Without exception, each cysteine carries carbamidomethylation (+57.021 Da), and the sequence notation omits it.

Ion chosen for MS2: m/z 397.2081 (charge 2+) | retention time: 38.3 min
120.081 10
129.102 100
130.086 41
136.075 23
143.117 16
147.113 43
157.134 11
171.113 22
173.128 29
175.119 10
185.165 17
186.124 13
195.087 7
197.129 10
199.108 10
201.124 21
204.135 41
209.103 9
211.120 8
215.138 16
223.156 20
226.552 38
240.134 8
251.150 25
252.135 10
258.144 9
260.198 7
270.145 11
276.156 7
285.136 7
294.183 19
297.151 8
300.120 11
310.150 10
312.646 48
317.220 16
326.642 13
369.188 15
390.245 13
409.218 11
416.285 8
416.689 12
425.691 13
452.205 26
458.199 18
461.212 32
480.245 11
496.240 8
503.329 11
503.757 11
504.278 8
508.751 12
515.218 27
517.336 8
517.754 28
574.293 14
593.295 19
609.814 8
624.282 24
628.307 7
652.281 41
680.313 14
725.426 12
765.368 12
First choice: LSPSDFK - 0.90
Modifications: none
Backbone bonds with an ion: 4 of 6
Protein match: Glycosyl transferase (Ferpe_0112, H9U9T0)
Location: 245-251
Taxon: Fervidobacterium pennivorans
Labelled peaks:
imm F: 120.08
y1-H2O: 129.10
y1-NH3: 130.09
y1: 147.11
a2: 173.13
b2: 201.12
y2: 294.18
y5^2: 297.15
y4: 496.24
y5: 593.30

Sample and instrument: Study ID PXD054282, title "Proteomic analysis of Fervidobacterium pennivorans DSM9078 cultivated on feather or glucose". Sample: Fervidobacterium pennivorans DSM 9078. Recorded for this sample: strain: DSM 9078; genome: CP003260. Protease used: trypsin. Mass spectrometer used: Orbitrap Exploris 480.